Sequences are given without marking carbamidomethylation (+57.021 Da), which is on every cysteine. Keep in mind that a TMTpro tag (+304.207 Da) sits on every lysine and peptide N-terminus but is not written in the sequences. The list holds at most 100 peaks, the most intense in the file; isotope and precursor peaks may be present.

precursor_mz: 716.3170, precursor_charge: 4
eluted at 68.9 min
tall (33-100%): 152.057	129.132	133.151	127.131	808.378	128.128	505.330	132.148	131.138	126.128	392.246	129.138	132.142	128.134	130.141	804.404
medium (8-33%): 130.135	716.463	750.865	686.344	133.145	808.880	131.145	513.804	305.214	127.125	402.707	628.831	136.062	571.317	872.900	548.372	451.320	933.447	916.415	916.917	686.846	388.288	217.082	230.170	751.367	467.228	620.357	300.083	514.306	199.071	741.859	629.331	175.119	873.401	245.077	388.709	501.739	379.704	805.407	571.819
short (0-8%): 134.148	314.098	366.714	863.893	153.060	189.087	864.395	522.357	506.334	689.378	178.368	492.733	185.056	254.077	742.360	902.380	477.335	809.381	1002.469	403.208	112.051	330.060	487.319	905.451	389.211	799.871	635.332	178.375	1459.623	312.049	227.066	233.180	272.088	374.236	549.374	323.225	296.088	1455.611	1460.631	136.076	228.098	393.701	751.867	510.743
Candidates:
1. SLDS[Phospho]DESEDEDDDYQQKR [99%]
Modified residues: phosphorylation on S4
Molecular formula: C101[13C]14H179N26[15N]4O52P
Mass error: +0.5 ppm
Matched intensity: 73%
Cleavages seen: 13 of 17
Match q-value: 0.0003
Source protein: 28 kDa heat- and acid-stable phosphoprotein (Pdap1, Q3UHX2)
Residues: 57-74
Order taken from the database: S4-D5, Y14-K17
Ion assignments: reporter ion (129.13); reporter ion (133.15); reporter ion (127.13); y10++ (808.38); reporter ion (128.13); b2 (505.33); reporter ion (132.15); reporter ion (131.14); reporter ion (126.13); b1 (392.25); reporter ion (129.14); reporter ion (132.14); reporter ion (128.13); reporter ion (130.14); b5-H3PO4 (804.40); reporter ion (130.14); y9++ (750.87); y8++ (686.34); reporter ion (133.15); y10++ M+1 (808.88); reporter ion (131.15); y5++ (513.80); cleaved tag (305.21); reporter ion (127.13); y7++ (628.83); y6++ (571.32); y11++ (872.90); b6-H3PO4 (933.45); y12++ (916.42); y12++ M+1 (916.92); y8++ M+1 (686.85); ES internal (217.08); y9++ M+1 (751.37); b3 (620.36); y5++ M+1 (514.31); ES-H2O internal (199.07); y9-H2O++ (741.86); y7++ M+1 (629.33); y1 (175.12); y11++ M+1 (873.40); DE internal (245.08); b5-H3PO4 M+1 (805.41); y6++ M+1 (571.82); reporter ion (134.15); y11-H2O++ (863.89); ES-CO internal (189.09); y11-H2O++ M+1 (864.40); b2 M+1 (506.33); b4-H3PO4 (689.38); y9-H2O++ M+1 (742.36); b5 (902.38); a2 (477.34); y10++ M+2 (809.38); b2-H2O (487.32); y10-NH3++ (799.87); DE-H2O internal (227.07); Imm-Y (136.08); y9++ M+2 (751.87)

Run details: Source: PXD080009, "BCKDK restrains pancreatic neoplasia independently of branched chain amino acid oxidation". The sample originates from Mus musculus. Recorded for this sample: material: pancreas tissue; extract: phosphopeptide enrichment (Fe-NTA). The proteins had been digested by trypsin. Mass spectrometer Orbitrap Fusion Lumos, fragmentation HCD.